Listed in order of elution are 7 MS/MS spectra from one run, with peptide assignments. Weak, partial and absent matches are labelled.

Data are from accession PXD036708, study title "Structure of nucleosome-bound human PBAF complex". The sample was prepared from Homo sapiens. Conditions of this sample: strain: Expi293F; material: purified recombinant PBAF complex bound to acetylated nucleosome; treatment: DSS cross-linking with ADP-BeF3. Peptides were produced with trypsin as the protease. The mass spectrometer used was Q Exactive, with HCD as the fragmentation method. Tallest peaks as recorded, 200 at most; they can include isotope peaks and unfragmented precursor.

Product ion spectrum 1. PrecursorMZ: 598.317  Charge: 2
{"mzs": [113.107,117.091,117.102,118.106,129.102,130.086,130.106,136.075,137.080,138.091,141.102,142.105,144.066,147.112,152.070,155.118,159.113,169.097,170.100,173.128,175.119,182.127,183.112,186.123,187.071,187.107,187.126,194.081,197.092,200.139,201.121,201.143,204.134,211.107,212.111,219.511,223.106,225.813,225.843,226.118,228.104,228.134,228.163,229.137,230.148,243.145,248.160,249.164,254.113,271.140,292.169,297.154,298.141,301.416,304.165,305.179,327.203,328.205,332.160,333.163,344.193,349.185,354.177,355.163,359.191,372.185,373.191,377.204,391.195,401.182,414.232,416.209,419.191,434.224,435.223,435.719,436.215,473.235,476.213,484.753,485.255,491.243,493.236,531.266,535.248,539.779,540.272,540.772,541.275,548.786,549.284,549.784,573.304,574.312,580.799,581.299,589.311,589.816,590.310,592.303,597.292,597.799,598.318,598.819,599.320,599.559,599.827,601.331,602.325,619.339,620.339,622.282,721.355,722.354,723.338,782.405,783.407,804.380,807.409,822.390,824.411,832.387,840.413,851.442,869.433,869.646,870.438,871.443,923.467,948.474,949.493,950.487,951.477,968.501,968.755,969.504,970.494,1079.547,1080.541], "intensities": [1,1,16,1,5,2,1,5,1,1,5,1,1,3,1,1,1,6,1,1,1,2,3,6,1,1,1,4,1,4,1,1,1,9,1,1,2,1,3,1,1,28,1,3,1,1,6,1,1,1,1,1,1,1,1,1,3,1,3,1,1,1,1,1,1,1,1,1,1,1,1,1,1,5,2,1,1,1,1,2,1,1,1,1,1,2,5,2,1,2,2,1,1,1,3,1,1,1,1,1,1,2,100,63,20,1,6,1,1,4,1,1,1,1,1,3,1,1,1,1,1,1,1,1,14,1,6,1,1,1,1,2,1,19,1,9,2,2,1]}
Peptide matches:
- VQVSYK(cam)GETK, probability 0.75
Measured neutral mass: 1194.619 Da
Ions assigned: y1-H2O = 129.102 | y1-NH3 = 130.086 | y1-H2O iso1 = 130.106 | imm(Y) = 136.075 | imm(Y) iso1 = 137.080 | y1 = 147.112 | internal VS-CO = 159.113 | internal VS-H2O = 169.097 | internal VS-H2O iso1 = 170.100 | internal GE = 187.071 | internal VS = 187.107 | a2 = 200.139 | a2 iso1 = 201.143 | b2-NH3 = 211.107 | b2-NH3 iso1 = 212.111 | b2 = 228.134 | b2 iso1 = 229.137 | y2-H2O = 230.148 | internal K(cam)G = 243.145 | y2 = 248.160 | y2 iso1 = 249.164 | b3 = 327.203 | b3 iso1 = 328.205 | internal YK(cam) = 349.185 | internal K(cam)GE-H2O = 354.177 | y3-H2O = 359.191 | internal K(cam)GE = 372.185 | internal K(cam)GE iso1 = 373.191 | y3 = 377.204 | b4 = 414.232 | y4-H2O = 416.209 | y4 = 434.224 | internal SYK(cam) = 436.215 | internal K(cam)GET = 473.235 | y8++ = 484.753 | y8++ iso1 = 485.255 | internal SYK(cam)G = 493.236 | internal YK(cam)GE = 535.248 | y9-H2O++ = 539.779 | y9-NH3++ = 540.272 | y9-NH3++ iso1 = 540.772 | y9-NH3++ iso2 = 541.275 | y9++ = 548.786 | y9++ iso1 = 549.284 | y9++ iso2 = 549.784 | parent-H2O++ = 589.311 | parent-H2O++ iso1 = 589.816 | parent++ = 598.318 | parent++ iso1 = 598.819 | parent++ iso2 = 599.320 | y5-H2O = 601.331 | y5 = 619.339 | y5 iso1 = 620.339 | y6 = 782.405 | y6 iso1 = 783.407 | y7 = 869.433 | y7 iso1 = 870.438 | y7 iso2 = 871.443 | b8 = 948.474 | y8-H2O = 950.487 | y8-NH3 = 951.477 | y8 = 968.501 | y8 iso1 = 969.504 | y9-NH3 = 1079.547 | y9-NH3 iso1 = 1080.541

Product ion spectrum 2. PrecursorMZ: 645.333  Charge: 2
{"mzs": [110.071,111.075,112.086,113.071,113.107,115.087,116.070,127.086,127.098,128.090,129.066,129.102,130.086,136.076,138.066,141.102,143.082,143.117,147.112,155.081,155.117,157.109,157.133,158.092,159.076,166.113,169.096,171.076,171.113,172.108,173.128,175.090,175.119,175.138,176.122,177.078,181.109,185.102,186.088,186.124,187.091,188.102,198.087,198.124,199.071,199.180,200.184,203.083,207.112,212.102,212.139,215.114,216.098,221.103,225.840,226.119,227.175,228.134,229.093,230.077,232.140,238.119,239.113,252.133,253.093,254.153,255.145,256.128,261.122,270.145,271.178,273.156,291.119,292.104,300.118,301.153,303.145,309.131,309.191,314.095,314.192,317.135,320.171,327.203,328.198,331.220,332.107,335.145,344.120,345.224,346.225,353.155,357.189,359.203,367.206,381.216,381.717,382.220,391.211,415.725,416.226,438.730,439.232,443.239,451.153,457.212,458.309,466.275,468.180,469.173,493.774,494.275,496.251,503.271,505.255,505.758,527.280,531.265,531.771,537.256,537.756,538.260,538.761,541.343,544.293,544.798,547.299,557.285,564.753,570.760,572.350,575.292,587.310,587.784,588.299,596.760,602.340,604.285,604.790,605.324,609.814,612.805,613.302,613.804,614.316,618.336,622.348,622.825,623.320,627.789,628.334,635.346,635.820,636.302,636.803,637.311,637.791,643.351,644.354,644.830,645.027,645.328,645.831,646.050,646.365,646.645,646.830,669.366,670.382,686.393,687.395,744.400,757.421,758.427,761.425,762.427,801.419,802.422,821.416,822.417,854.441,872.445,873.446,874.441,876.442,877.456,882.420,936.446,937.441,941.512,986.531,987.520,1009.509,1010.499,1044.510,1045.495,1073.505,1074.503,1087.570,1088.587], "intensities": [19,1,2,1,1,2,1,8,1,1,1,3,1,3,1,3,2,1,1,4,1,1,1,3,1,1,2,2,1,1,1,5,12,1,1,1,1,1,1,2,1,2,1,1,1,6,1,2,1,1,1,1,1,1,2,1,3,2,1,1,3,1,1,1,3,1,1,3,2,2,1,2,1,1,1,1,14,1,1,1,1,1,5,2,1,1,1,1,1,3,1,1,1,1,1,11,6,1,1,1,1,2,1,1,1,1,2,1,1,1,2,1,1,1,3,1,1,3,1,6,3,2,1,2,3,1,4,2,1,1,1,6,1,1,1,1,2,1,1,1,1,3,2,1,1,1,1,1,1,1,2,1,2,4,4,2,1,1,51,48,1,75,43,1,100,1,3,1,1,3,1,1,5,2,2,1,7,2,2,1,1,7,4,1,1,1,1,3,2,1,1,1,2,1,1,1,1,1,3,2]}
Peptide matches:
- AMTK(cam)DNNLLGR, probability 0.75
Measured neutral mass: 1288.651 Da
Ions assigned: imm(R-NH3) = 112.086 | y1-H2O = 157.109 | y1-NH3 = 158.092 | a2 = 175.090 | y1 = 175.119 | y1 iso1 = 176.122 | b2 = 203.083 | y2-NH3 = 215.114 | y2 = 232.140 | y3-NH3 = 328.198 | internal DNN = 344.120 | y3 = 345.224 | y3 iso1 = 346.225 | y4 = 458.309 | y8++ = 493.774 | y8++ iso1 = 494.275 | y9++ = 544.293 | y9++ iso1 = 544.798 | y5 = 572.350 | y10++ = 609.814 | y6-NH3 = 669.366 | y6 = 686.393 | y6 iso1 = 687.395 | y7 = 801.419 | y7 iso1 = 802.422 | y8 = 986.531 | y9 = 1087.570

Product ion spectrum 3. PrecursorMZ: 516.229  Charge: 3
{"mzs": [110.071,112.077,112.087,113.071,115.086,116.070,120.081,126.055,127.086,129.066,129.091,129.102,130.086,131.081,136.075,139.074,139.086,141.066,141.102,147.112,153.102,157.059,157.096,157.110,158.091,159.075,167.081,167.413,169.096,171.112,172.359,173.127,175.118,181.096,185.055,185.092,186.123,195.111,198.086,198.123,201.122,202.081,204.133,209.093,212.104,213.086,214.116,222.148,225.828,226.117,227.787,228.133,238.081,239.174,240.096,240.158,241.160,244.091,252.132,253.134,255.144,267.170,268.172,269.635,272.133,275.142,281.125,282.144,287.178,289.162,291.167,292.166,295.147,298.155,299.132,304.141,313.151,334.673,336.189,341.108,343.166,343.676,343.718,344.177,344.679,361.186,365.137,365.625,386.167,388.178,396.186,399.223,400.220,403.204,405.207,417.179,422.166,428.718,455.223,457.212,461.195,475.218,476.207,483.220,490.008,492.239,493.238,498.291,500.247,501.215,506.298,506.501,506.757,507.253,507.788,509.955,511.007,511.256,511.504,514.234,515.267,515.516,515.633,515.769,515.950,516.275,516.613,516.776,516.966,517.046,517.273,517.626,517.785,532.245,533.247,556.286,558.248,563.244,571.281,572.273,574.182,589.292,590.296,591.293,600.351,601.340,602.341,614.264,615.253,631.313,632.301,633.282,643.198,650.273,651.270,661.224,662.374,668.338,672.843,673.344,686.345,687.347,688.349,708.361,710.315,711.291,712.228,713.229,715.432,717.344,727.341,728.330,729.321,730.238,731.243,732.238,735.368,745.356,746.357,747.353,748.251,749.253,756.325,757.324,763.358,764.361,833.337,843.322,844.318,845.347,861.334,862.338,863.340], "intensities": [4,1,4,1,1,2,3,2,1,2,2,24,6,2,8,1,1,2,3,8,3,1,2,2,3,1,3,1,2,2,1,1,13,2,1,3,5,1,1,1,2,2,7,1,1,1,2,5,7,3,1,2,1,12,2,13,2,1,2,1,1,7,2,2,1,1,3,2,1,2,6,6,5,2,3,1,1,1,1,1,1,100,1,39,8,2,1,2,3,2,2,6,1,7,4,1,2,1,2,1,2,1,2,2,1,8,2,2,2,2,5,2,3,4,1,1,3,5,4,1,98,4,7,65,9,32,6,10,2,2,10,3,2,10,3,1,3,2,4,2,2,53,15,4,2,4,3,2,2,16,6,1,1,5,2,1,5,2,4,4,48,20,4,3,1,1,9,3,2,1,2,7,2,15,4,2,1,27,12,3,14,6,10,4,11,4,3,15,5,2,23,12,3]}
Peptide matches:
- KYS(ph)DSSLPPSNSGK, probability 0.90
- KYSDS(ph)SLPPSNSGK, probability 0.10
Same sequence; the site is what is uncertain.
PTMs: phosphorylation on S3 | Chemical formula: C62H100N17O27P | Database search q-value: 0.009 | Measured neutral mass: 1545.665 Da
Ions assigned under the best match: y1-H2O = 129.102 | y1-NH3 = 130.086 | imm(Y) = 136.075 | y1 = 147.112 | internal PS-CO = 157.096 | internal PS-H2O = 167.081 | internal SL-CO = 173.127 | b3-H3PO4++ = 181.096 | internal PS = 185.092 | y2-H2O = 186.123 | internal PP = 195.111 | internal SL = 201.122 | internal SN = 202.081 | y2 = 204.133 | b2-NH3 = 275.142 | internal PSN-H2O = 281.125 | internal PPS = 282.144 | y3 = 291.167 | b2 = 292.166 | y6++ = 295.147 | internal PSN = 299.132 | y7-H2O++ = 334.673 | y7++ = 343.676 | y7++ iso1 = 344.177 | y7++ iso2 = 344.679 | b3-H3PO4 = 361.186 | b6-H2O++ = 365.625 | internal PSNS = 386.167 | y4-NH3 = 388.178 | internal PPSN = 396.186 | y8++ = 400.220 | y4 = 405.207 | b7-H2O++ = 422.166 | b4-H3PO4 = 476.207 | internal PPSNS = 483.220 | y5 = 492.239 | y5 iso1 = 493.238 | b5-H3PO4 = 563.244 | y6-H2O = 571.281 | b4 = 574.182 | y6 = 589.292 | y6 iso1 = 590.296 | b6-H3PO4 = 650.273 | b5 = 661.224 | y7-H2O = 668.338 | y7 = 686.345 | y7 iso1 = 687.347 | y7 iso2 = 688.349 | b6-H2O = 730.238 | b6-H2O iso1 = 731.243 | b6 = 748.251 | b6 iso1 = 749.253 | b7-H3PO4 = 763.358 | b7-H3PO4 iso1 = 764.361 | a7 = 833.337 | b7-H2O = 843.322 | b7-H2O iso1 = 844.318 | b7 = 861.334 | b7 iso1 = 862.338 | b7 iso2 = 863.340

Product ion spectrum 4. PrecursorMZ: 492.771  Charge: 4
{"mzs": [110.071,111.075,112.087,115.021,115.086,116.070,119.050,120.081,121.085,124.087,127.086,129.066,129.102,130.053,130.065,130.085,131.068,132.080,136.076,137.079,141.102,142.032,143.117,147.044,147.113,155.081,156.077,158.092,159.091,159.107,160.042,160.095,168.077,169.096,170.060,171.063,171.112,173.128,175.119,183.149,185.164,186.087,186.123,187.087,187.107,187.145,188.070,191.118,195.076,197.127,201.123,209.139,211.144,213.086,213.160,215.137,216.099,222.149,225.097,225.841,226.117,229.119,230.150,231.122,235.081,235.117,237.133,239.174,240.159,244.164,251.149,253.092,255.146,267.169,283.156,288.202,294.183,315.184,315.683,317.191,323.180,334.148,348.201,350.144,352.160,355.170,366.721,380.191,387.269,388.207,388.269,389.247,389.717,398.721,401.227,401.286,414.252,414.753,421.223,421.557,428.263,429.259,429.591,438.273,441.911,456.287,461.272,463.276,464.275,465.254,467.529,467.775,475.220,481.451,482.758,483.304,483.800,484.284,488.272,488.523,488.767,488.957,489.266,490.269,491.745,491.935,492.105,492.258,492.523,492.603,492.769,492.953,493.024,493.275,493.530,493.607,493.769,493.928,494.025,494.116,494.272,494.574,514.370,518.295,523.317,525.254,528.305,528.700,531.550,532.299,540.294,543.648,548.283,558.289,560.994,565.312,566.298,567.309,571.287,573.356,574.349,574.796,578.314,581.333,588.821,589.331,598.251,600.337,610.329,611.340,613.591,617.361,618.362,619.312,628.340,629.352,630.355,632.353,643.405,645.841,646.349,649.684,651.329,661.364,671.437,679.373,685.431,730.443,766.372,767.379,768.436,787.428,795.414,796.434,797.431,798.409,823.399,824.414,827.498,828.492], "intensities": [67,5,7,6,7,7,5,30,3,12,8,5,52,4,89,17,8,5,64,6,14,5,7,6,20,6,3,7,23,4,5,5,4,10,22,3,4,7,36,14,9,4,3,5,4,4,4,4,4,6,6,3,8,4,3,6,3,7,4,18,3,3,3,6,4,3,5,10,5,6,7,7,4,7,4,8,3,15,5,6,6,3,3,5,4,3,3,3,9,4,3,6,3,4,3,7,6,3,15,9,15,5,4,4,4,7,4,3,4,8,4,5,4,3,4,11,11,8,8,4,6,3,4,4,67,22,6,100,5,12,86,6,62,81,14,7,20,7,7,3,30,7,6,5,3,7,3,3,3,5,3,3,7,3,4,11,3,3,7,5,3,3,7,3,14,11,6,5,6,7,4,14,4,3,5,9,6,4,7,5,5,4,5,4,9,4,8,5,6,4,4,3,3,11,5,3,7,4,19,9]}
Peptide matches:
- KH(cam)LEINPDHPIVETLR, probability 0.55
- (cam)-KHLEINPDHPIVETLR, probability 0.10
- K(cam)HLEINPDHPIVETLR, probability 0.05
Same sequence; the site is what is uncertain.
Measured neutral mass: 1967.055 Da
Ions assigned under the best match: imm(H) = 110.071 | imm(H) iso1 = 111.075 | imm(R-NH3) = 112.087 | y1-NH3 = 158.092 | y1 = 175.119 | y3-H2O++ = 186.123 | b4++ = 283.156 | y2 = 288.202 | b2 = 323.180 | internal HPI = 348.201 | internal PDH = 350.144 | b6-NH3++ = 388.207 | y3 = 389.247 | y7++ = 414.252 | y7++ iso1 = 414.753 | parent-H2O++++ = 488.272 | parent-H2O++++ iso1 = 488.523 | parent++++ = 492.769 | parent++++ iso1 = 493.024 | parent++++ iso2 = 493.275 | parent++++ iso3 = 493.530 | y4 = 518.295 | y9++ = 540.294 | b4-NH3 = 548.283 | b4 = 565.312 | b9++ = 571.287 | y10++ = 588.821 | y5-NH3 = 600.337 | y5 = 617.361 | y5 iso1 = 618.362 | y11++ = 645.841 | y11++ iso1 = 646.349 | b5-NH3 = 661.364 | y6 = 730.443 | y7 = 827.498

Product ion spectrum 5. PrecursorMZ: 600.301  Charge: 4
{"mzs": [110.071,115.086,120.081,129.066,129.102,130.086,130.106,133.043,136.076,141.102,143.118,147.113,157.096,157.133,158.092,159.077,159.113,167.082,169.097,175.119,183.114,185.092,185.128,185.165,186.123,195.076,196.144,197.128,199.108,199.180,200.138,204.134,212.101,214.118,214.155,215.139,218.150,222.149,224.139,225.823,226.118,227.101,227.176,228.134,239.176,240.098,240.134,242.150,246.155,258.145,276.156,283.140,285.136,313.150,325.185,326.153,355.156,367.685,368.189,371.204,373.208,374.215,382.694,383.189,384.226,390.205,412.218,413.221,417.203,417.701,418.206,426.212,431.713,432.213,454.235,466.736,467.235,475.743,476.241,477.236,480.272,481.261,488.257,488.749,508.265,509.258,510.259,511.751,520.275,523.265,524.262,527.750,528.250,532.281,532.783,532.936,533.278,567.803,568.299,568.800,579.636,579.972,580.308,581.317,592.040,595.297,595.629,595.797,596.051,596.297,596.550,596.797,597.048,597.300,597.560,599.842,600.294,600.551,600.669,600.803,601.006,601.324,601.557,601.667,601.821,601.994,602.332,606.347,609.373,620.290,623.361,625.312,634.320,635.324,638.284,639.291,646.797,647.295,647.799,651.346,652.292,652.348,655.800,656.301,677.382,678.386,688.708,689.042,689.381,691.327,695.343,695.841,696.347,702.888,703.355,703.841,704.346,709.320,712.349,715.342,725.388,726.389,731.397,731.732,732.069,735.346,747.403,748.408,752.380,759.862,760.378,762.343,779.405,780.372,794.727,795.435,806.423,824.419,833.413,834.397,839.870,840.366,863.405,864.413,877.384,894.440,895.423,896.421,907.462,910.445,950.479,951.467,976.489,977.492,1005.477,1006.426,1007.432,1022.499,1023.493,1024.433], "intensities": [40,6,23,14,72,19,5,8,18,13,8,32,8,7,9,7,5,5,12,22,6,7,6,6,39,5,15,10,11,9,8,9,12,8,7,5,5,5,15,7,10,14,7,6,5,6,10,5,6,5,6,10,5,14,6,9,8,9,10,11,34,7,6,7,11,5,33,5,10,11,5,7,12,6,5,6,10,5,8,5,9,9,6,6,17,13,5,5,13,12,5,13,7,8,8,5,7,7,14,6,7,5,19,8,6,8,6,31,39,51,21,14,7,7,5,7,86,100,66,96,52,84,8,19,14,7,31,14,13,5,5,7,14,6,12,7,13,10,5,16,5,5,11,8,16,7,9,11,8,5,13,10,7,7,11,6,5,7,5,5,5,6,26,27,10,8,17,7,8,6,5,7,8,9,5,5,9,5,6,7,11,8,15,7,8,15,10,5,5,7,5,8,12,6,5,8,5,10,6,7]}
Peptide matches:
- QLFHPEQLITGKEDAAN(-nh3)NYAR, probability 0.35
Measured neutral mass: 2397.175 Da
Ions assigned: imm(H) = 110.071 | imm(F) = 120.081 | imm(Y) = 136.076 | y1-NH3 = 158.092 | y1 = 175.119 | a2 = 214.155 | b2-H2O = 224.139 | internal AAN(-nh3) = 240.098 | b2 = 242.150 | y2 = 246.155 | b6-H2O++ = 367.685 | b3-H2O = 371.204 | b7-H2O++ = 431.713 | b7-H2O++ iso1 = 432.213 | b8-H2O++ = 488.257 | b8-NH3++ = 488.749 | b4-H2O = 508.265 | b4-NH3 = 509.258 | b4-NH3 iso1 = 510.259 | y4 = 523.265 | parent-H2O++++ = 595.797 | parent-NH3++++ = 596.051 | parent-NH3++++ iso1 = 596.297 | parent-NH3++++ iso2 = 596.550 | parent-NH3++++ iso3 = 596.797 | y5 = 620.290 | y12-NH3++ = 638.284 | y12++ = 646.797 | y12++ iso1 = 647.295 | y12++ iso2 = 647.799 | y6 = 691.327 | y13++ = 703.355 | b6-NH3 = 735.346 | b6 = 752.380 | y7 = 762.343 | b7-NH3 = 863.405 | b7-NH3 iso1 = 864.413 | y8 = 877.384 | b8-NH3 = 976.489 | b8-NH3 iso1 = 977.492 | y18++ = 1005.477 | y9 = 1006.426 | y9 iso1 = 1007.432

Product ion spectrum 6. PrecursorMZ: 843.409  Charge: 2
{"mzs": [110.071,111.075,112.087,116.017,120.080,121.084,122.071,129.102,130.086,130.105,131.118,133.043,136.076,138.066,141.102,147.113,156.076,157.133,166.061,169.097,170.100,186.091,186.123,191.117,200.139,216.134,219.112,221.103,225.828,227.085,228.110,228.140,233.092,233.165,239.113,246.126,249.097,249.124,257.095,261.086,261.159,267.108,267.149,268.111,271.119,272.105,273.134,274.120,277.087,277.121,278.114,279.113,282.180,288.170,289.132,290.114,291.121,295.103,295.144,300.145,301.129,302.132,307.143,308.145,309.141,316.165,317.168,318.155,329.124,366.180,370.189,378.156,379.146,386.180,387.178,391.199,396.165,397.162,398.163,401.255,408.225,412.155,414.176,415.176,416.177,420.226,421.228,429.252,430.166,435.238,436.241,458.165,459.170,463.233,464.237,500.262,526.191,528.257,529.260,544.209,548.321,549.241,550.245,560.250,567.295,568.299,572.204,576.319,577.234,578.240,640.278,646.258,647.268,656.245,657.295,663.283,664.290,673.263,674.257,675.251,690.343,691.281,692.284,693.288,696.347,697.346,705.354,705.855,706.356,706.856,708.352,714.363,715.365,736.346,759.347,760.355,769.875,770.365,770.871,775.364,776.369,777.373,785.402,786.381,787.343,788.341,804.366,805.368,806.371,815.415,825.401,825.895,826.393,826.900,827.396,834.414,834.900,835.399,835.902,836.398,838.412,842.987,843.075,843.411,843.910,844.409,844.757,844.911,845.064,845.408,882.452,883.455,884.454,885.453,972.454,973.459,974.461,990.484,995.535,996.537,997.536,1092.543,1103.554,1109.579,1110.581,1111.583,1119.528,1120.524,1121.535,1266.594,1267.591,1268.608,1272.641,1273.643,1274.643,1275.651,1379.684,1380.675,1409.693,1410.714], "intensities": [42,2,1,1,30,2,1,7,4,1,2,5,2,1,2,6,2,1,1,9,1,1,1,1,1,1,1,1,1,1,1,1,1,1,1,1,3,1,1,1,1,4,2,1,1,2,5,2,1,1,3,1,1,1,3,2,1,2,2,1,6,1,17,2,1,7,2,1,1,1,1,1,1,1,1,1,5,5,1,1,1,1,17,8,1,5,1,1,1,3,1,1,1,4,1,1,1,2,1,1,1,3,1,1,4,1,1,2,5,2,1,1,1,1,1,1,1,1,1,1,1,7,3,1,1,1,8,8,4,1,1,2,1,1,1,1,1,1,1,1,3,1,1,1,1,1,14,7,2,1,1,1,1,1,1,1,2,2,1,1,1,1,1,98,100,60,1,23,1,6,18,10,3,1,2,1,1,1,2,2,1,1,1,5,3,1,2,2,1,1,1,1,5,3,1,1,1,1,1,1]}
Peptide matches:
- FEHYNIPAFFLC(cam)K, probability 0.99
PTMs: carbamidomethylation on C12 | Chemical formula: C82H112N18O19S | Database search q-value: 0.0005 | Measured neutral mass: 1684.803 Da
Ions assigned: imm(H) = 110.071 | imm(H) iso1 = 111.075 | imm(F) = 120.080 | imm(F) iso1 = 121.084 | y1-H2O = 129.102 | y1-NH3 = 130.086 | y1-H2O iso1 = 130.105 | imm(C(cam)) = 133.043 | imm(Y) = 136.076 | internal PA-CO = 141.102 | y1 = 147.113 | internal PA = 169.097 | internal PA iso1 = 170.100 | internal AF-CO = 191.117 | internal AF = 219.112 | internal FL-CO = 233.165 | internal EH-CO = 239.113 | internal LC(cam)-CO = 246.126 | internal EH-H2O = 249.097 | a2 = 249.124 | internal FL = 261.159 | internal EH = 267.108 | internal FF-CO = 267.149 | internal EH iso1 = 268.111 | internal HY-CO = 273.134 | internal LC(cam) = 274.120 | b2 = 277.121 | internal YN = 278.114 | internal IPA = 282.180 | y2-H2O = 289.132 | y2-NH3 = 290.114 | internal FF = 295.144 | internal HY = 301.129 | internal HY iso1 = 302.132 | y2 = 307.143 | y2 iso1 = 308.145 | internal PAF = 316.165 | internal PAF iso1 = 317.168 | internal AFF = 366.180 | a3 = 386.180 | internal YNI = 391.199 | b3-H2O = 396.165 | internal FFL = 408.225 | b3 = 414.176 | b3 iso1 = 415.176 | b3 iso2 = 416.177 | y3 = 420.226 | y3 iso1 = 421.228 | internal IPAF = 429.252 | internal PAFF = 463.233 | internal PAFF iso1 = 464.237 | internal HYNI = 528.257 | internal HYNI iso1 = 529.260 | a4 = 549.241 | a4 iso1 = 550.245 | y4 = 567.295 | y4 iso1 = 568.299 | internal PAFFL = 576.319 | b4 = 577.234 | b4 iso1 = 578.240 | a5 = 663.283 | a5 iso1 = 664.290 | b5-NH3 = 674.257 | b11++ = 690.343 | b5 = 691.281 | b5 iso1 = 692.284 | b5 iso2 = 693.288 | y11++ = 705.354 | y11++ iso1 = 705.855 | y11++ iso2 = 706.356 | y11++ iso3 = 706.856 | y5 = 714.363 | y5 iso1 = 715.365 | internal PAFFLC(cam) = 736.346 | y12++ = 769.875 | a6 = 776.369 | a6 iso1 = 777.373 | y6 = 785.402 | b6-NH3 = 787.343 | b6-NH3 iso1 = 788.341 | b6 = 804.366 | b6 iso1 = 805.368 | b6 iso2 = 806.371 | parent-NH3++ = 834.900 | parent-NH3++ iso1 = 835.399 | parent-NH3++ iso2 = 835.902 | parent-NH3++ iso3 = 836.398 | parent++ = 843.411 | parent++ iso1 = 843.910 | parent++ iso2 = 844.409 | parent++ iso3 = 844.911 | y7 = 882.452 | y7 iso1 = 883.455 | y7 iso2 = 884.454 | y7 iso3 = 885.453 | b8 = 972.454 | b8 iso1 = 973.459 | b8 iso2 = 974.461 | y8 = 995.535 | y8 iso1 = 996.537 | y8 iso2 = 997.536 | y9-NH3 = 1092.543 | y9 = 1109.579 | y9 iso1 = 1110.581 | y9 iso2 = 1111.583 | b9 = 1119.528 | b9 iso1 = 1120.524 | b9 iso2 = 1121.535 | b10 = 1266.594 | b10 iso1 = 1267.591 | y10 = 1272.641 | y10 iso1 = 1273.643 | y10 iso2 = 1274.643 | y10 iso3 = 1275.651 | b11 = 1379.684 | y11 = 1409.693

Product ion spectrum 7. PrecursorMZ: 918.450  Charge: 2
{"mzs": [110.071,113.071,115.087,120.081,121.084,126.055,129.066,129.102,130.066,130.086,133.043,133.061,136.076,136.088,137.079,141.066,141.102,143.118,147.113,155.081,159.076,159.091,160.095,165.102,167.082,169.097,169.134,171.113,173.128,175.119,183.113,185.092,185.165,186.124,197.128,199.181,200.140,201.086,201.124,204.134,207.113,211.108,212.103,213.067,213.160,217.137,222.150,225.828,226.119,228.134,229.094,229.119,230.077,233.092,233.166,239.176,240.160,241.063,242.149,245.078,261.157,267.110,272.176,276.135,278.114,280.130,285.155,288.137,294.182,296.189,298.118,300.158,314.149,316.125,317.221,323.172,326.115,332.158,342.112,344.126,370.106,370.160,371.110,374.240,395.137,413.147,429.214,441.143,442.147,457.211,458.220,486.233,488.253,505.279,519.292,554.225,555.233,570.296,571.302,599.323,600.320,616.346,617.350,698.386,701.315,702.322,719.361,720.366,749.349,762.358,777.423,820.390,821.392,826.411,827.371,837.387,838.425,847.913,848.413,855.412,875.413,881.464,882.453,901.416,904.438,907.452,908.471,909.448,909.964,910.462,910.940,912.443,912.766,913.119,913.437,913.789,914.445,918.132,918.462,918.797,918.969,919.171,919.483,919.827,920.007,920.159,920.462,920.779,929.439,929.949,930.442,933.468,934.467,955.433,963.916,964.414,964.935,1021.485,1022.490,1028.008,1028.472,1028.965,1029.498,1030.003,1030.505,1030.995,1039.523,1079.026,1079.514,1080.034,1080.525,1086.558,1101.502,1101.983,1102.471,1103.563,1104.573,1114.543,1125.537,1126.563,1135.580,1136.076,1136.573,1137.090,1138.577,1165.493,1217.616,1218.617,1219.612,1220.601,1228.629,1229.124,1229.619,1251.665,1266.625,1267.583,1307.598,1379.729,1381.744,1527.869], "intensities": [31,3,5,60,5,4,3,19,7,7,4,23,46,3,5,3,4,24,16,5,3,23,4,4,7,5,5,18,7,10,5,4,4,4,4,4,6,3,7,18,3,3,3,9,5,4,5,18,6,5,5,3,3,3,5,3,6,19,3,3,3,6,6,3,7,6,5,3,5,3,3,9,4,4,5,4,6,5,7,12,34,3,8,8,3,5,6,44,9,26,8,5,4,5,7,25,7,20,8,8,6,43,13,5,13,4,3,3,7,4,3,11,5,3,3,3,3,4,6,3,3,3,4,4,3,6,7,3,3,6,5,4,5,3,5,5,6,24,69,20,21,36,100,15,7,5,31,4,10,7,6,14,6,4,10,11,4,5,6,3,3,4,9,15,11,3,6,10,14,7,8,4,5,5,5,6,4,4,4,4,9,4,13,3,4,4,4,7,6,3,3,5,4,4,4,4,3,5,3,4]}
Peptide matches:
- YNNNLNGILADEMGLGK, probability 0.90
PTMs: none | Chemical formula: C78H126N22O27S | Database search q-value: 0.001 | Measured neutral mass: 1834.885 Da
Ions assigned: y1-H2O = 129.102 | y1-NH3 = 130.086 | imm(Y) = 136.076 | imm(Y) iso1 = 137.079 | y1 = 147.113 | y2-H2O = 186.124 | y2 = 204.134 | b2 = 278.114 | y3 = 317.221 | y4 = 374.240 | y5-NH3 = 488.253 | y5 = 505.279 | y7 = 749.349 | y8 = 820.390 | y8 iso1 = 821.392 | parent-H2O++ = 909.448 | y9 = 933.468 | y9 iso1 = 934.467 | y12 = 1217.616